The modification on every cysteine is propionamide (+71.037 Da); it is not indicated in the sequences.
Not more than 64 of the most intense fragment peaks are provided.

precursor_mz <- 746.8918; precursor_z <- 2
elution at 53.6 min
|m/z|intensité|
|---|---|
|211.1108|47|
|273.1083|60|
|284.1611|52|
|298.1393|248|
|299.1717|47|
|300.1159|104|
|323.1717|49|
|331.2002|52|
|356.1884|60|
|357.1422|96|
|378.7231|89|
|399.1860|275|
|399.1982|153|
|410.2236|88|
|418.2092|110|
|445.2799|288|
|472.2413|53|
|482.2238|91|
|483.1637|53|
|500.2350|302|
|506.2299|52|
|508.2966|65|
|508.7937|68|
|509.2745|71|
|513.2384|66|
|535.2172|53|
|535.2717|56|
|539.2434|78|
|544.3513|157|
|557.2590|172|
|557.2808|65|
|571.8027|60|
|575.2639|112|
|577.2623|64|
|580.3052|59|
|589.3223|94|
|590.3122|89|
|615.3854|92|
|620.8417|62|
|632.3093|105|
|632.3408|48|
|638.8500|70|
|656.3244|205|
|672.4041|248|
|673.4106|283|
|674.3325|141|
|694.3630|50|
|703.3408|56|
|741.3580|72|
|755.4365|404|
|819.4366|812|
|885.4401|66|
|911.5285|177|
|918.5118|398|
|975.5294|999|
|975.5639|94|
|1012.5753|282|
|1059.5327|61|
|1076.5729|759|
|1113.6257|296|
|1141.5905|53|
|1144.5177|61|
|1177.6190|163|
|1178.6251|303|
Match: DTVTTGVM[+15.9949]GAVNLAK - 99%
PTMs: oxidation on M8; Formula: C62H109N17O23S; Calculated mass: 1491.7603 Da; Error: +5.9 ppm; Share of listed intensity explained: 70%; Bond coverage: 10 of 14; From protein: Perilipin-4 (PLIN4, Q96Q06); Residues: 203-217; Observed mass: 1491.769 Da; Order not shown by the fragments: D1-T2, N12-K15
Matched peaks: {"y4": 445.2799, "y5": 544.3513, "y6": 615.3854, "y7": 672.4041, "y8": 819.4366, "y8^2": 410.2236, "y9": 918.5118, "y10": 975.5294, "y11": 1076.5729, "y12": 1177.6190, "y12^2": 589.3223, "y13^2": 638.8500, "b6": 575.2639, "b7": 674.3325, "y8-CH4SO": 755.4365, "y10-CH4SO": 911.5285, "y11-CH4SO": 1012.5753, "y11-NH3": 1059.5327, "y12-CH4SO": 1113.6257, "y12-H2O^2": 580.3052, "b3-H2O": 298.1393, "b4-H2O": 399.1860, "b5-H2O": 500.2350, "b6-H2O": 557.2590, "b7-H2O": 656.3244, "b12-H2O": 1144.5177, "int(NLA)": 299.1717}

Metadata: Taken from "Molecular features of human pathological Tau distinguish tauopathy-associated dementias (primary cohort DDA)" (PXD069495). Sample species: Homo sapiens. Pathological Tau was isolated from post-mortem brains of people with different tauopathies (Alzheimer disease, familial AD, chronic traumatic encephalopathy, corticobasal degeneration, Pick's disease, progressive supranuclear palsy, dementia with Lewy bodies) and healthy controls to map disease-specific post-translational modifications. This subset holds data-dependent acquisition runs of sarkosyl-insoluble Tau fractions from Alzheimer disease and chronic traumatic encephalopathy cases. Sample details: material: cerebral cortex; clinical group: chronic traumatic encephalopathy; extract: sarkosyl-insoluble fraction. The protein sample was treated with trypsin for digestion. Instrument | timsTOF Pro.